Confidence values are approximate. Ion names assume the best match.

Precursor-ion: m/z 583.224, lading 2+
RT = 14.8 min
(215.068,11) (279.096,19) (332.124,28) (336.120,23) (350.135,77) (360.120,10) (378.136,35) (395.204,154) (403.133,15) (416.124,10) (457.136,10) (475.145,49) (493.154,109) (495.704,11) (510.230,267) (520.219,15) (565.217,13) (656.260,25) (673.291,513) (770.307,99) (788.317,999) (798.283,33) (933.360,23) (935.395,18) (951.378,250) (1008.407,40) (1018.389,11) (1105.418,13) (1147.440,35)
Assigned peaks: y3 +GYR = 395.204, y4 +D = 510.230, y5 +Y = 673.291, y6 +D = 788.317, y7 +Y = 951.378, y8 +G = 1008.407, b2 +[Acetyl]-DG = 215.068, b3 +Y = 378.136, b4 +D = 493.154, y5-NH3 = 656.260, y6-H2O = 770.307, y7-H2O = 933.360, y8-H2O(2+) = 495.704, b3-H2O = 360.120, b4-H2O = 475.145, a3 = 350.135, YD internal = 279.096, GYD internal = 336.120
Call: [Acetyl]-DGYDYDGYR
Reliability: 0.85
Runners-up: other 0.15
Bond coverage: 6 of 8; Source protein: Serine/arginine-rich splicing factor 1 (SRSF1, Q07955); Protein's organism: Homo sapiens

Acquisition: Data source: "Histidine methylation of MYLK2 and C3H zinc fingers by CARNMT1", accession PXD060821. Species listed for the study: Caenorhabditis elegans and Homo sapiens. The sample: strain: Flp-In T-REx 293 (HEK293-derived). Digestion enzyme: trypsin. The mass spectrometer used for acquisition was timsTOF Pro.